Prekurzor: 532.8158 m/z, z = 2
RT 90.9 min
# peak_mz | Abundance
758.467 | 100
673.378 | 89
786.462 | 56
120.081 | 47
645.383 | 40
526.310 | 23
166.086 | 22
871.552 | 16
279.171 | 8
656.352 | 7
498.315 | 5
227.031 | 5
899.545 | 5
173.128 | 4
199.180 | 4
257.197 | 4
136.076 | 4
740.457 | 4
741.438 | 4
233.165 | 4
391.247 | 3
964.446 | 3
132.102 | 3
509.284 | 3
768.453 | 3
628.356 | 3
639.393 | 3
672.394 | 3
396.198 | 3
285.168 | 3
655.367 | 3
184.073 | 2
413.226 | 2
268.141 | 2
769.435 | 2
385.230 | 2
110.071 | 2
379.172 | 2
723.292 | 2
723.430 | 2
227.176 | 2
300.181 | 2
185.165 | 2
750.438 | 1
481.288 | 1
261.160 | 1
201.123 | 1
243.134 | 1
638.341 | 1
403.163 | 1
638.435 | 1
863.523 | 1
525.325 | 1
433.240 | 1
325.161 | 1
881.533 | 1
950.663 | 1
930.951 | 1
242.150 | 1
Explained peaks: 166.086 -> y1+, 279.171 -> y2+, 285.168 -> b2+, 413.226 -> b4+, 526.310 -> b5+, 673.378 -> b6+, 786.462 -> b7+, 899.545 -> b8+, 261.160 -> y2-H2O+, 268.141 -> b2-NH3+, 325.161 -> b3-NH3+, 396.198 -> b4-NH3+, 509.284 -> b5-NH3+, 655.367 -> b6-H2O+, 656.352 -> b6-NH3+, 768.453 -> b7-H2O+, 769.435 -> b7-NH3+, 881.533 -> b8-H2O+, 385.230 -> a4+, 498.315 -> a5+, 645.383 -> a6+, 758.467 -> a7+, 871.552 -> a8+, 199.180 -> LL-CO internal, 227.176 -> LL internal, 242.150 -> GAL internal, 120.081 -> imm. F
Ranked matches: {"QRGALFLLF": "99%"}
Modified residues: none
Molecular formula: C52H81N13O11
Theoretical neutral mass: 1063.6179 Da
Precursor mass error: -0.8 ppm
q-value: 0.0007
Species: Homo sapiens
Measured neutral mass: 1063.617 Da
Order not shown by the fragments: Q1-R2, G3-A4

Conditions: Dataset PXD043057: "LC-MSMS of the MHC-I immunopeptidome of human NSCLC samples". The sample analysed here came from Homo sapiens. Sample conditions: material: lung tumor tissue; clinical group: non-small cell lung carcinoma; extract: MHC class I immunoprecipitation (W6/32), eluted peptides. No protease digestion was performed before the peptides were measured. Analysis was carried out on orbitrap.